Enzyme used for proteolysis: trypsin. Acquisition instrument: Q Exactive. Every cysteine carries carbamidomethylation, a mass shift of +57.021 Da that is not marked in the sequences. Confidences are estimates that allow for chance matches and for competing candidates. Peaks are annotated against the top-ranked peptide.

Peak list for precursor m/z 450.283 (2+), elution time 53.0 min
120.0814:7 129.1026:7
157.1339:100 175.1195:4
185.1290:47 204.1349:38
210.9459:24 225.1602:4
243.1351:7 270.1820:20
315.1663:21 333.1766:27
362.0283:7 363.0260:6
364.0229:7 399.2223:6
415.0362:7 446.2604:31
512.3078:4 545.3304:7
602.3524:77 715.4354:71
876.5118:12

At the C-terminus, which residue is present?
That is lysine (K).

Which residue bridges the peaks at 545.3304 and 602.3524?
Difference 57.0220, in line with glycine (G) (residue mass 57.0215).

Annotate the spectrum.
mz,ion
204.13,y_2 +GK
333.18,y_3 +E
446.26,y_4 +L
545.33,y_5 +V
602.35,y_6 +G
715.44,y_7 +L
185.13,b_2 +AL
129.10,y_1-H2O
315.17,y_3-H2O
157.13,a_2
243.14,internal LE
270.18,internal LGV
399.22,internal GVLE

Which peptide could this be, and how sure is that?
ALLGVLEGK (0.99)

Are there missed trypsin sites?
Zero.